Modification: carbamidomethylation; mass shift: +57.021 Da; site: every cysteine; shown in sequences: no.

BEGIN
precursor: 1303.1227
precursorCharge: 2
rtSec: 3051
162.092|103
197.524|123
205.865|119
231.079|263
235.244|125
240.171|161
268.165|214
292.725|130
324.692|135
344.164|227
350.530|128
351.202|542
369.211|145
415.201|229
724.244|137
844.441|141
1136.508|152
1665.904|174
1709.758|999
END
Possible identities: {"[+42.0106]-GMLAPGITLPGSFGQSAAQTNSGNMR": "40%"}
Precursor neutral mass: 2604.231 Da
Marked peaks:
| m/z | ion |
|---|---|
| 1136.508 | y11 |
| 1709.758 | y17 |
| 231.079 | b2 |
| 344.164 | b3 |
| 415.201 | b4 |
| 268.165 | PGI internal |
| 369.211 | PGIT internal |

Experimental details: organism=Flavobacterium johnsoniae UW101. The sample: strain: UW101; extract: SDS-PAGE gel bands, trypsin digest. Proteins were cut into peptides with trypsin. Recorded on Orbitrap Fusion Lumos.